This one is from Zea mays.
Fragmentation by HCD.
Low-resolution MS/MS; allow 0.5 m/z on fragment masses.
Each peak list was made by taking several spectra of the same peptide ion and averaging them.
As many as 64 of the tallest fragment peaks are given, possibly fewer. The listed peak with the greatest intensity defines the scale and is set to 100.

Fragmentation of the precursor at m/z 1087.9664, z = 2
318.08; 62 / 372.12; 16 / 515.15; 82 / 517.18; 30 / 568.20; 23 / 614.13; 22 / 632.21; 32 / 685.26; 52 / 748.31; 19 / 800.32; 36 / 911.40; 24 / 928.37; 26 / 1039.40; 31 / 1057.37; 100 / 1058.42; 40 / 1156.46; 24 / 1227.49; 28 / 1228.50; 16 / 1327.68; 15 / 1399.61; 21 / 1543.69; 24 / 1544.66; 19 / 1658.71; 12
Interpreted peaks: 515.15 y5 | 685.26 y7 +VA | 800.32 y8 +D | 928.37 y9 +Q | 1057.37 y10 +E | 1156.46 y11 +V | 1227.49 y12 +A | 1399.61 y14 +GD | 1543.69 y16 +GS | 1658.71 y17 +D | 318.08 b3 +LM(+15.99)G | 517.18 b5 +AQ | 632.21 b6 +D | 568.20 y6-H2O | 911.40 y9-NH3 | 1039.40 y10-H2O | 372.12 b4-NH3 | 748.31 a8 | 614.13 b6-H2O or y12^2+ | 1058.42 y10 13C | 1228.50 y12 13C | 1544.66 y16 13C
Best match: LM(+15.99)GAQDGSGDAVEQDVASSNAH
Posterior probability: 99%
Close rivals: -
Mods: oxidation on M2
Formula: C85H135N27O38S
Calculated monoisotopic mass: 2173.9182 Da
Explained intensity: 98%
Protein match: Sucrose-phosphate synthase (SPS, P31927)
Species: Zea mays